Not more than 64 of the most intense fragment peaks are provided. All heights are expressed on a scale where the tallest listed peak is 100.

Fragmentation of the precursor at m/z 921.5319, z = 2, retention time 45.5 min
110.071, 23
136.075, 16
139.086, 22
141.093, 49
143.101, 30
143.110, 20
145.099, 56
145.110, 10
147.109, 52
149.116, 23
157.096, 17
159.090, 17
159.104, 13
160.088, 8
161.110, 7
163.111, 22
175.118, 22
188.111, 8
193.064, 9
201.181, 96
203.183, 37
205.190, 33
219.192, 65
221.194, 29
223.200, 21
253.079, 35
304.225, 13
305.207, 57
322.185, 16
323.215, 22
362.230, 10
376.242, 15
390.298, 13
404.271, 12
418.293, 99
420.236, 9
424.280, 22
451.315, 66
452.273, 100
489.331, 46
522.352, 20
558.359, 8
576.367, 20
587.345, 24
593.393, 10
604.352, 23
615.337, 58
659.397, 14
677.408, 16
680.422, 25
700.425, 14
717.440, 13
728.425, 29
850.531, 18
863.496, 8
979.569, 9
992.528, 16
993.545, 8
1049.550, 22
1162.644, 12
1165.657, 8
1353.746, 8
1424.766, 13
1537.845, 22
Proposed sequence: (+304.21)-LASTWEGISAAK(+304.21) (0.99)
PTMs: an iTRAQ 8-plex tag on the N-terminus and an iTRAQ 8-plex tag on K12
Share of listed intensity explained: 28%
Bond coverage: 11 of 11
Species: Penaeus vannamei
Neutral mass: 1841.049 Da
Stretches of unproven order: none
Explained peaks: imm. W at 159.090; a1 at 390.298; b1 at 418.293; y1 at 451.315; b2 at 489.331; y2 at 522.352; b3-H2O at 558.359; b3 at 576.367; y3 at 593.393; b4-H2O at 659.397; b4 at 677.408; y4 at 680.422; y6 at 850.531; b5 at 863.496; y7 at 979.569; b6 at 992.528; b7 at 1049.550; b8 at 1162.644; y8 at 1165.657; y10 at 1353.746; y11 at 1424.766

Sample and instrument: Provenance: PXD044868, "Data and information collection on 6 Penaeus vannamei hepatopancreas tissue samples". The sample is from Penaeus vannamei. Sample details: material: hepatopancreas; treatment: white spot syndrome virus infection; time: 12 h post infection. Protease: trypsin. Analysis was carried out on Q Exactive HF.